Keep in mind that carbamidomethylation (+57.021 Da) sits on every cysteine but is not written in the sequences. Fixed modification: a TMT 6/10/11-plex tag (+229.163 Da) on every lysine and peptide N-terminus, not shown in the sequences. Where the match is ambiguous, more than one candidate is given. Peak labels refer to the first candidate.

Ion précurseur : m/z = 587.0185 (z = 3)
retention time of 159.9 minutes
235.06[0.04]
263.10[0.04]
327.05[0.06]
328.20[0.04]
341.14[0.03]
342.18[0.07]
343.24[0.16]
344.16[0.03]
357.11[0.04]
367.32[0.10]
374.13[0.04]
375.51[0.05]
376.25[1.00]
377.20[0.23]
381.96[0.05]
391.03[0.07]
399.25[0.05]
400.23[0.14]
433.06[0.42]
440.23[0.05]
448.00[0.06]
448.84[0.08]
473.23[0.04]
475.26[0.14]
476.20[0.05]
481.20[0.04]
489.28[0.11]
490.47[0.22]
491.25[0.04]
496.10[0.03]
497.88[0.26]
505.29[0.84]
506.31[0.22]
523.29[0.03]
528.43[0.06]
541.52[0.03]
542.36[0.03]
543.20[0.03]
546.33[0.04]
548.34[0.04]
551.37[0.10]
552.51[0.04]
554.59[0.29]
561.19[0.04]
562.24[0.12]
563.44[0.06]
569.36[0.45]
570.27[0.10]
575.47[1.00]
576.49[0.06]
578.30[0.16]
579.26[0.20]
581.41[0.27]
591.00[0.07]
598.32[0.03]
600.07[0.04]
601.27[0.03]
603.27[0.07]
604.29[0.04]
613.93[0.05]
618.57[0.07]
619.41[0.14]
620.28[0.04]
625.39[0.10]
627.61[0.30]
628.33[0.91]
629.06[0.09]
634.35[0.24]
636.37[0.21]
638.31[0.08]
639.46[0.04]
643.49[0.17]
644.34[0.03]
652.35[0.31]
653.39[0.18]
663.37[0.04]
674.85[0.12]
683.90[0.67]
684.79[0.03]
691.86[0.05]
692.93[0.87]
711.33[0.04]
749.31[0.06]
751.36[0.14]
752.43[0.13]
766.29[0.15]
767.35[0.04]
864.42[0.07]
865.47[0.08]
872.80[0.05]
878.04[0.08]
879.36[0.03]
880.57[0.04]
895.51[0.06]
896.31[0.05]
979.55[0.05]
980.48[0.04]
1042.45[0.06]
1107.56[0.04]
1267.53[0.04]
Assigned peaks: 376.25 [y1 +K], 505.29 [y2 +E], 652.35 [y3 +F], 895.51 [y5 +DQ], 343.24 [b1 +L], 440.23 [b2 +P], 638.31 [b4 +PT], 751.36 [b5 +L], 433.06 [b6^2+ +L], 979.55 [b7 +D], 490.47 [b7^2+], 1107.56 [b8 +Q], 554.59 [b8^2+], 628.33 [b9^2+ +F], 634.35 [y3-18], 367.32 [b5-18^2+], 377.20 [y1 isotope], 506.31 [y2 isotope], 639.46 [b4 isotope]
Candidates:
1. LPPTLLDQFEK [very high, 99%]
Formula: C77[13C]8H137N15[15N]2O22
Theoretical neutral mass: 1758.0333 Da
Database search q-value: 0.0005
Protein's organism: Homo sapiens
Precursor neutral mass: 1758.034 Da

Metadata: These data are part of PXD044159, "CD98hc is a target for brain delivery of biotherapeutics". The origin of the sample is Homo sapiens. Proteolysis was carried out with trypsin. Measured on Orbitrap Fusion (CID). Expect fragment mass errors of up to 0.5 m/z.